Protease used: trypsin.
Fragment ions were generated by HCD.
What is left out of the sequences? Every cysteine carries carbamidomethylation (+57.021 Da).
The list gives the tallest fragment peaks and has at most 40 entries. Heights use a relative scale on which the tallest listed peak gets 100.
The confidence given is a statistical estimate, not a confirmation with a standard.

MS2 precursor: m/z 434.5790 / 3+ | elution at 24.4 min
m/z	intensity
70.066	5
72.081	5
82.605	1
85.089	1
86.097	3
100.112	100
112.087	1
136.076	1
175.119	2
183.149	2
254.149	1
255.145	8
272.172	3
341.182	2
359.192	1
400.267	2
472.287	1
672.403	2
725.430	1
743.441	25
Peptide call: VNYPIISDPKR
Posterior probability: 0.55
Measured neutral mass: 1300.715 Da
Fragment assignments: 70.066 -> immonium P, 72.081 -> immonium V, 86.097 -> immonium L/I, 112.087 -> immonium R-17, 136.076 -> immonium Y, 175.119 -> y1, 400.267 -> y3